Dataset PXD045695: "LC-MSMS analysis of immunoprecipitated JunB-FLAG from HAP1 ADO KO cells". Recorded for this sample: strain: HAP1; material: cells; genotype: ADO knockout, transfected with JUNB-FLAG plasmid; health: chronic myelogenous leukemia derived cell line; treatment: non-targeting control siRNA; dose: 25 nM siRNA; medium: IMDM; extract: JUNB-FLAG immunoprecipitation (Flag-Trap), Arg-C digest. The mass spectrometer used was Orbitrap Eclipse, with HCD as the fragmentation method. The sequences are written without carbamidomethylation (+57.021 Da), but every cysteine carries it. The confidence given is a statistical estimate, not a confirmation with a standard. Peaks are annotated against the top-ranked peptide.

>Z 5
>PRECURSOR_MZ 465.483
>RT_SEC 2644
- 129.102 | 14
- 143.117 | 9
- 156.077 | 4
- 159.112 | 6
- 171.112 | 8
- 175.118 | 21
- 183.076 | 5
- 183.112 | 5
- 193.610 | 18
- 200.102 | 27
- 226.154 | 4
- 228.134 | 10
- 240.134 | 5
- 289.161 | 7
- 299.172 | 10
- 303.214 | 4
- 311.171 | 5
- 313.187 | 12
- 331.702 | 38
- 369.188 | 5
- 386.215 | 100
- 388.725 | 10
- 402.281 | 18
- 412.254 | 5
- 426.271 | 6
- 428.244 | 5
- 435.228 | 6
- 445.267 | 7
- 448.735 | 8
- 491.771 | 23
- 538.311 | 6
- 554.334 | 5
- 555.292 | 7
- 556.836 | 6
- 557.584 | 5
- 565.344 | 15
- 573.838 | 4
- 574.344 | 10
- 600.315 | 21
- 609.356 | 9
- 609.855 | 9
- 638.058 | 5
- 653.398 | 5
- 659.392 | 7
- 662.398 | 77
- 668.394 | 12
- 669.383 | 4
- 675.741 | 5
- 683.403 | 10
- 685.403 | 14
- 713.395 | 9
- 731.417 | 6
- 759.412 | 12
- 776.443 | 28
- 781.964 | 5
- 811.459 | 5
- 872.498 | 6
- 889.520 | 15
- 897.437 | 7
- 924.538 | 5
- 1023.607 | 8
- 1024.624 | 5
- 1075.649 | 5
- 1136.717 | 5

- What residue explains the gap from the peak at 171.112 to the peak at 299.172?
  The gap is 128.060, which matches glutamine (Q), residue mass 128.059.

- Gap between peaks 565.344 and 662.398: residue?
  The distance between the peaks is 97.054, which fits the residue mass of proline (P), 97.053.

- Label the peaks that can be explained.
  y1 = 175.118, y2 = 303.214, y3 = 402.281, y4 = 565.344, y5 = 662.398, y5++ = 331.702, y6 = 776.443, y6++ = 388.725, y7 = 889.520, y7++ = 445.267, y9++ = 538.311, y10++ = 573.838, y11++ = 609.356, y17+++ = 638.058, y18+++ = 675.741, b2 = 171.112, b3 = 299.172, b4 = 412.254, b13++ = 668.394, y6-NH3 = 759.412, y7-NH3 = 872.498, b13-H2O++ = 659.392, a2 = 143.117, AQ internal = 200.102, PK internal = 226.154, LN internal = 228.134, AQI internal = 313.187, AQIL internal = 426.271, y11++ isotope = 609.855

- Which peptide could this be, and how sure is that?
  VAQILKEPKVAASVLNPYVKR (0.99)

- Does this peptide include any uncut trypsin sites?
  Missed after K6, K9 and K20; count 3.

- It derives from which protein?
  ATP synthase peripheral stalk subunit OSCP, mitochondrial (ATP5PO, P48047), residues 65 to 85.